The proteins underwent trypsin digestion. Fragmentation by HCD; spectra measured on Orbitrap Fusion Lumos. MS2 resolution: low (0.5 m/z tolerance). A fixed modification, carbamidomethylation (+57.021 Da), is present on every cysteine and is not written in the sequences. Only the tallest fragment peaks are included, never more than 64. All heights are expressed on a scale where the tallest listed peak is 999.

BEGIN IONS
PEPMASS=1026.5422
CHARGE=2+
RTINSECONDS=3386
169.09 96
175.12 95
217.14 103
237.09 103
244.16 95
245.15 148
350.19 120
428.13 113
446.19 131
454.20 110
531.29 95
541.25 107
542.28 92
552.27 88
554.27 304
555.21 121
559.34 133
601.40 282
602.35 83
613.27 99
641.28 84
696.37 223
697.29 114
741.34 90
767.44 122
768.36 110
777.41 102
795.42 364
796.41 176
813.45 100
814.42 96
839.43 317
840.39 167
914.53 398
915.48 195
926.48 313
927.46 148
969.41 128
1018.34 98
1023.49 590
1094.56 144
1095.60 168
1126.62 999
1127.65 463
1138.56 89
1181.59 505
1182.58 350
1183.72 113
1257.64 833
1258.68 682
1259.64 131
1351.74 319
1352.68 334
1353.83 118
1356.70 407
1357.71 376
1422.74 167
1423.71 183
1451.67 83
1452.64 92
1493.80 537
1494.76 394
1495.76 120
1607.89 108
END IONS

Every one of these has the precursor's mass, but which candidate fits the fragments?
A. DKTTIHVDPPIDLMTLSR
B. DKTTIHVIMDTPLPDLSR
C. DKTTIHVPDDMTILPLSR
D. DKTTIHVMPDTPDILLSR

Candidate D.

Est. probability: 0.99
Fragment matches: 175.12 [y1], 244.16 [b2], 245.15 [y2-NH3], 428.13 [b4-H2O], 446.19 [b4], 531.29 [a5], 541.25 [b5-H2O], 559.34 [b5], 601.40 [y5], 602.35 [y5+i], 696.37 [b6], 697.29 [b6+i], 767.44 [a7], 777.41 [b7-H2O], 795.42 [b7], 813.45 [y7], 839.43 [b15²⁺], 914.53 [y8], 915.48 [y8+i], 926.48 [b8], 927.46 [b8+i], 1023.49 [b9], 1126.62 [y10], 1127.65 [y10+i], 1138.56 [b10], 1257.64 [y11], 1258.68 [y11+i], 1356.70 [y12], 1357.71 [y12+i], 1423.71 [a13], 1451.67 [b13], 1452.64 [b13+i], 1493.80 [y13], 1494.76 [y13+i]